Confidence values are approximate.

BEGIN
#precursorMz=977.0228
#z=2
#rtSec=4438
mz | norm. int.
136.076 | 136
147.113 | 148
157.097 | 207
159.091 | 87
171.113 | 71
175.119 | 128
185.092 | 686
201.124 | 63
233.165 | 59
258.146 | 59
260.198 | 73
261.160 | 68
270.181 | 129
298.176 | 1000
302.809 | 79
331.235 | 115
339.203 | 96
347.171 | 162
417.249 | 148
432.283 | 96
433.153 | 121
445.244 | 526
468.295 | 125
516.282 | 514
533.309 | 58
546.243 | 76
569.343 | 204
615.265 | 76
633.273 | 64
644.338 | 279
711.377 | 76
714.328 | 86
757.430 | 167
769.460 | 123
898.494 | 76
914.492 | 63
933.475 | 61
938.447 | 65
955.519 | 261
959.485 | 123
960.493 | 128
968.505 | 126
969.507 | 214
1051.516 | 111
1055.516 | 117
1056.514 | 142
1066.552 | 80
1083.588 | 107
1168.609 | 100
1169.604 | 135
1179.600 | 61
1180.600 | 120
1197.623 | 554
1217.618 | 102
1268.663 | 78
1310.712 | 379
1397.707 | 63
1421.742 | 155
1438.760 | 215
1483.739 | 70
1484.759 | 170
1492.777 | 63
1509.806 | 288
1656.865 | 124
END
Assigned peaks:
136.08 Y immonium
147.11 y1
171.11 b2
968.51 y8
1055.52 y9
1056.51 y9 13C
1168.61 y10
1169.60 y10 13C
1483.74 y13
What it could be:
1) IGLSVSEVISGYEIAC(+57.02)KK 0.90
Mods: carbamidomethylation on C16; Molecular formula: C86H145N21O28S; Precursor error: +1.1 ppm; Share of listed intensity explained: 10%; Bond coverage: 6 of 17; Observed mass: 1952.031 Da

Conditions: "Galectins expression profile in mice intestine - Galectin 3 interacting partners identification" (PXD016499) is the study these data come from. Taxon: Mus musculus. Proteins were subjected to digestion with trypsin. Fragmented using HCD.